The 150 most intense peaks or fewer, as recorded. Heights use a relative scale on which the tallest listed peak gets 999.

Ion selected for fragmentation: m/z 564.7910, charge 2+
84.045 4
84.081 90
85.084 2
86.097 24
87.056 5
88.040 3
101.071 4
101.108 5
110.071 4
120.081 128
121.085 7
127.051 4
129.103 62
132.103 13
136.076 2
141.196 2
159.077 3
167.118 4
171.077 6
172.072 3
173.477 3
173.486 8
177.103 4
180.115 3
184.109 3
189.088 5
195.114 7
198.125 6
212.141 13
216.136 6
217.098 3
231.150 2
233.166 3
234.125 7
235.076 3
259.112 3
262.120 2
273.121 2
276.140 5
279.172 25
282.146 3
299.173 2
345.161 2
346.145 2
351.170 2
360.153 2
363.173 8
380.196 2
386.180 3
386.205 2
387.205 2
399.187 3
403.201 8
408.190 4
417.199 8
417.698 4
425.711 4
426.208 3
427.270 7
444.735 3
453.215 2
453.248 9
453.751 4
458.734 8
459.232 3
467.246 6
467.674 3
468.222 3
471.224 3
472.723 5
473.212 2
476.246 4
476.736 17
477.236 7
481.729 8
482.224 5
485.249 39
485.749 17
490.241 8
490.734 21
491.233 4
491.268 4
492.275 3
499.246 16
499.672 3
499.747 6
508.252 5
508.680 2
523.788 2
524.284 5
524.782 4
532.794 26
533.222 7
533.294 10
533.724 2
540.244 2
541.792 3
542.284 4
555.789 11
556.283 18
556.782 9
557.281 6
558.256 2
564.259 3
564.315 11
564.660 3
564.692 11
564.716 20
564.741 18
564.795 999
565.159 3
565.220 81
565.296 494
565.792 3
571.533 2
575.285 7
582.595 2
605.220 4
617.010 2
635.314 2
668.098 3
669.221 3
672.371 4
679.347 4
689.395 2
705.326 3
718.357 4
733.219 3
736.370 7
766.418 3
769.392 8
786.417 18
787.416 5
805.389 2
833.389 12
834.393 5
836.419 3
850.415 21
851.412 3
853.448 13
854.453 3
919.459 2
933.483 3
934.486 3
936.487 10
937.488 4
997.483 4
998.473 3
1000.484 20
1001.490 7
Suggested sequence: KM[Oxidation]SKSTGNFL
Confidence: confident
Lower-ranked matches: nothing close
Mods: oxidation on M2
Molecular formula: C48H81N13O16S
Calculated mass: 1127.5645 Da
Precursor error: +2.6 ppm
Share of listed intensity explained: 80%
Cleavages seen: 8 of 9
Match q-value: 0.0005
Source protein: Leucine--tRNA ligase, cytoplasmic (LARS1, Q9P2J5)
Protein positions: 716-725
Taxon: Homo sapiens
Residues the ladder does not order: S5-T6
Fragment assignments:
- 84.081: Imm-K-NH3
- 85.084: Imm-K-NH3 13C
- 86.097: Imm-L/I
- 87.056: Imm-N
- 101.108: a1
- 120.081: Imm-F
- 121.085: Imm-F 13C
- 132.103: y1
- 159.077: internal TG
- 171.077: internal ST-H2O
- 172.072: internal GN
- 189.088: internal ST
- 198.125: internal SK-H2O
- 212.141: b2-CH4SO
- 216.136: internal SK
- 234.125: internal NF-CO
- 235.076: internal M[Oxidation]S
- 259.112: b2-NH3
- 262.120: internal NF
- 273.121: internal TGN
- 276.140: b2
- 279.172: y2
- 299.173: b3-CH4SO
- 345.161: b3-H2O
- 346.145: b3-NH3
- 360.153: internal STGN
- 363.173: b3
- 417.199: b8-NH3^2+
- 417.698: b8-NH3^2+ 13C
- 425.711: b8^2+
- 427.270: b4-CH4SO
- 490.241: b9-H2O^2+
- 490.734: b9-NH3^2+
- 491.233: b9-NH3^2+ 13C
- 491.268: b4
- 492.275: b4 13C
- 499.246: b9^2+
- 499.747: b9^2+ 13C
- 532.794: precursor-CH4SO^2+
- 533.294: precursor-CH4SO^2+ 13C
- 555.789: precursor-H2O^2+
- 556.283: precursor-NH3^2+
- 556.782: precursor-NH3^2+ 13C
- 557.281: precursor-NH3^2+ 13C2
- 564.795: precursor^2+
- 565.296: precursor^2+ 13C
- 565.792: precursor^2+ 13C2
- 672.371: b7-CH4SO
- 679.347: b6
- 718.357: b7-H2O
- 736.370: b7
- 766.418: y7
- 786.417: b8-CH4SO
- 787.416: b8-CH4SO 13C
- 833.389: b8-NH3
- 834.393: b8-NH3 13C
- 836.419: y8-NH3
- 850.415: b8
- 851.412: b8 13C
- 853.448: y8
- 854.453: y8 13C
- 933.483: b9-CH4SO
- 934.486: b9-CH4SO 13C
- 936.487: y9-CH4SO
- 937.488: y9-CH4SO 13C
- 997.483: b9
- 1000.484: y9
- 1001.490: y9 13C

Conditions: Sample origin: Homo sapiens. Conditions of this sample: run type: fraction series; strain: SK-N-MC expressing HLA-A*02:01; material: cells; health: Ewing sarcoma; treatment: interferon gamma; dose: 100 IU/mL; time: 24 h; extract: HLA class I peptides (bb7.2 immunoprecipitation); fraction: 7. No protease digestion was performed before the peptides were measured. Spectra were acquired by HCD fragmentation; the instrument was Orbitrap Fusion.